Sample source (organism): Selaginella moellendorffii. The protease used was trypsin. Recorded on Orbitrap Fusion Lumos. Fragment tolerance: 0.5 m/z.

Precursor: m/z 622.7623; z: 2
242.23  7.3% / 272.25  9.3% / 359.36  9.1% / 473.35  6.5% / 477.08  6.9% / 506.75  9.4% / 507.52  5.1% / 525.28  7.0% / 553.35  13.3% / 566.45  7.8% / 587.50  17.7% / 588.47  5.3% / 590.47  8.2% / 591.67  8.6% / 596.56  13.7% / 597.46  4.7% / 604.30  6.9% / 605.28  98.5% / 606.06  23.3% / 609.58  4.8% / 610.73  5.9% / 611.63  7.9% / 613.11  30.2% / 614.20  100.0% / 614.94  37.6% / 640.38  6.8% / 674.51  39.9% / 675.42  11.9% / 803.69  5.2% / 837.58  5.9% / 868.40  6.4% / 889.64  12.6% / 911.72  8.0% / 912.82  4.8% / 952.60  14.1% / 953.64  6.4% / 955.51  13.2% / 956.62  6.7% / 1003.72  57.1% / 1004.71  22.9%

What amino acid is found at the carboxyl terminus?
It is arginine (R).

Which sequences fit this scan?
EYDYSNNSPR, probability 99%

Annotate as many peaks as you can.
y2 (272.25); y3 (359.36); y4 (473.35); y5 (587.50); y6 (674.51); y7 (837.58); y8 (952.60); y8^2 (477.08); b4-H2O (553.35); b5-H2O (640.38); b7-H2O (868.40); b8-H2O (955.51); precursor-H2O^2 (614.20); y5 iso1 (588.47); y6 iso1 (675.42); y8 iso1 (953.64)

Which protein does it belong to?
Carbonic anhydrase (SELMODRAFT_84347, D8R409), residues 16 to 25; it is shared, with other genes numbering 1.

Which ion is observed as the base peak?
m/z 614.20: precursor-H2O^2, the whole peptide after loss of water.